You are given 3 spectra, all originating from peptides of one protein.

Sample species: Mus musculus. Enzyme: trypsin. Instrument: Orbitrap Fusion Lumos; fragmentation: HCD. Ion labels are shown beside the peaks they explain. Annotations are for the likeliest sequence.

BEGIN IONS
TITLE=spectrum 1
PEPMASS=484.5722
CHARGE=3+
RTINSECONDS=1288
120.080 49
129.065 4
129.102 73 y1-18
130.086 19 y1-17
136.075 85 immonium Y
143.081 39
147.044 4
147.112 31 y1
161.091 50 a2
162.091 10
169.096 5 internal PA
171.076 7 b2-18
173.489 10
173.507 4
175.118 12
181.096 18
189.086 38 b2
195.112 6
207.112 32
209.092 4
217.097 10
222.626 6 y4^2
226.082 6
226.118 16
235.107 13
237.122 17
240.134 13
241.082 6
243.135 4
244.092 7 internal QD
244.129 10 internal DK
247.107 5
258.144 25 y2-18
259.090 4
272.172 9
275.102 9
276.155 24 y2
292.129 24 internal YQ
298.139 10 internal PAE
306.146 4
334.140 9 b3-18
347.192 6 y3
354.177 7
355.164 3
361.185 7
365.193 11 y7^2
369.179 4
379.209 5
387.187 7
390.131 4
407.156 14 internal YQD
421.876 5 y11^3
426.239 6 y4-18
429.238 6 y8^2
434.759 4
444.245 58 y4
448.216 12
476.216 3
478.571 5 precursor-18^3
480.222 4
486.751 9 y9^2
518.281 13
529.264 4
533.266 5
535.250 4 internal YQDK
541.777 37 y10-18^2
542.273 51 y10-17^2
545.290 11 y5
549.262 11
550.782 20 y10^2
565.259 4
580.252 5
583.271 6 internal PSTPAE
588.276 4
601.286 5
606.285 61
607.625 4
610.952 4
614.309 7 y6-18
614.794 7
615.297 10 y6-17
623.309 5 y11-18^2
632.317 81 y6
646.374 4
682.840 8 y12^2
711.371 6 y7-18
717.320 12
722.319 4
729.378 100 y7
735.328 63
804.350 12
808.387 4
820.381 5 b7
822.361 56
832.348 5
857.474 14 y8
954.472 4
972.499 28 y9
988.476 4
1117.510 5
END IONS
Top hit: STYQDKPSTPAEK (very high)

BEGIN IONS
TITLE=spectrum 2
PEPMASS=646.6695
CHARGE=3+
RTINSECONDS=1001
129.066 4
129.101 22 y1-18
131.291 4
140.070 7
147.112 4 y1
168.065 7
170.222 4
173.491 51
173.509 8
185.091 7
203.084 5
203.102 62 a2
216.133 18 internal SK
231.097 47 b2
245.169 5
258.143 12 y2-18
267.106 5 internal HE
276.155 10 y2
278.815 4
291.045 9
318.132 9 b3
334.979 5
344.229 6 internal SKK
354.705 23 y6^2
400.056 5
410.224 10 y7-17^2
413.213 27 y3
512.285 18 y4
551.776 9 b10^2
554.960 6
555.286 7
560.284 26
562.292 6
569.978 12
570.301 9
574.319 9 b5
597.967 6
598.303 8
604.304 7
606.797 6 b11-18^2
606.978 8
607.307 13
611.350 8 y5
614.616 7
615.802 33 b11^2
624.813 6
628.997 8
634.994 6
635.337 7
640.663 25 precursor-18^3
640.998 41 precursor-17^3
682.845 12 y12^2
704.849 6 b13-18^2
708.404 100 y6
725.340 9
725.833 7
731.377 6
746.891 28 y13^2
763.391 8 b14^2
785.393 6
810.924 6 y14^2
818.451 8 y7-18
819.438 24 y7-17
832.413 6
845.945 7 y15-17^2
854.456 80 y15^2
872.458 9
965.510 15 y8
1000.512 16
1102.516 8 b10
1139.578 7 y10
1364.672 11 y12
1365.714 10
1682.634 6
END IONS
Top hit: TESKKPQSSEQPVVHEK (very high)

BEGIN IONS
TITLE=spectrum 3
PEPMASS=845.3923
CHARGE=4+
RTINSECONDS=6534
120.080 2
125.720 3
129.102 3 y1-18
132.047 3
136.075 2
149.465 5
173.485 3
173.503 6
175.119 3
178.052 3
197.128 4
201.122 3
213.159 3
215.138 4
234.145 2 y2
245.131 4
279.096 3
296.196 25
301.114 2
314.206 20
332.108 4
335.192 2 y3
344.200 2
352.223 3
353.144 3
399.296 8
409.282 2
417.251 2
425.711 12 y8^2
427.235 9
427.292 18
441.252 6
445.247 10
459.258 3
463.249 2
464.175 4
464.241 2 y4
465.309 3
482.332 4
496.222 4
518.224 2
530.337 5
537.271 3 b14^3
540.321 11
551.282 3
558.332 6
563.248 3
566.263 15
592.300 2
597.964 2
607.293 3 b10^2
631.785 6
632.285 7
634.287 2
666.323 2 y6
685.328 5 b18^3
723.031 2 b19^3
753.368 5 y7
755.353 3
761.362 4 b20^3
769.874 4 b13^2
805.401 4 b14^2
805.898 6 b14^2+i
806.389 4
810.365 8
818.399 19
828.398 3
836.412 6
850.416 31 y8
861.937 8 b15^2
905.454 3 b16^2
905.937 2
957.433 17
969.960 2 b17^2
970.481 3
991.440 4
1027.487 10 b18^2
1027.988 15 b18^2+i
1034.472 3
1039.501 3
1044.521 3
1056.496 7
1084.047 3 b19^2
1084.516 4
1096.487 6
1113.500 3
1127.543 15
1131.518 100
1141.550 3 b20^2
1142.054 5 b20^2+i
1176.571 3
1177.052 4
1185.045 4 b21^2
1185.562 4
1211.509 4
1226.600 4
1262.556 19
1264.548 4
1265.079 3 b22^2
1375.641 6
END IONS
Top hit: KTEKPDQDRDPIDALSEDLDSC[Carbamidomethyl]PSTTETSK (very high)
Likely co-fragmented peptide: YDGQVAVFGSDFQEK/2 at m/z 845.39, with 279.096 is b2 | 464.175 is b4 | 551.282 is y4 | 563.248 is b5 | 634.287 is b6 | 810.365 is y7 | 957.433 is y8 | 1056.496 is y9 | 1127.543 is y10 | 1226.600 is y11

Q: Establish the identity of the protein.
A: Calpastatin (Cast, P51125).

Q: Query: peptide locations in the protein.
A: TESKKPQSSEQPVVHEK (113-129), STYQDKPSTPAEK (459-471), KTEKPDQDRDPIDALSEDLDSCPSTTETSK (715-744).

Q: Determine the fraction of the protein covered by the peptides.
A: 60 of 788 residues covered (8%).